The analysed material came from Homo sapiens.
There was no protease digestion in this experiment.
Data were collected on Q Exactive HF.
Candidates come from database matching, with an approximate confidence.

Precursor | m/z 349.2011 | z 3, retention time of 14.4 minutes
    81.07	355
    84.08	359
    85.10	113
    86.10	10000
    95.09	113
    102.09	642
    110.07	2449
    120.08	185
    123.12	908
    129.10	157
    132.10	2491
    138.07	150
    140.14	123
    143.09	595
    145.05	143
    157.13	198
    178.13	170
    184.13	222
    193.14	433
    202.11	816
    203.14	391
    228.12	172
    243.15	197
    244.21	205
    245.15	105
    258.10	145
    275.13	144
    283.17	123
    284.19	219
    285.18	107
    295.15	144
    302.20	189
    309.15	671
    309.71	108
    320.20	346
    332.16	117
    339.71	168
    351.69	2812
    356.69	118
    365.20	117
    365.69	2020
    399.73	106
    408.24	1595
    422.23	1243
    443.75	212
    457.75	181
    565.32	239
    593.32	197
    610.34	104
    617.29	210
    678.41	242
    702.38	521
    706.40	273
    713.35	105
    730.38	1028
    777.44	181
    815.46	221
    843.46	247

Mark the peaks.
132.10 (y1), 203.14 (y2), 275.13 (b2), 138.07 (b2++), 617.29 (b5), 309.15 (b5++), 730.38 (b6), 365.69 (b6++), 843.46 (b7), 422.23 (b7++), 457.75 (b8++), 713.35 (b6-NH3), 356.69 (b6-H2O++), 702.38 (a6), 815.46 (a7), 86.10 (immonium L/I), 110.07 (immonium H)

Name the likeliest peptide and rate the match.
HHREGLLAI
Match confidence: confident, 98%

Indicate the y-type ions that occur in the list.
y1 and y2.

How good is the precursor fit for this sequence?
Expected m/z 349.2016; deviation -1.3 ppm.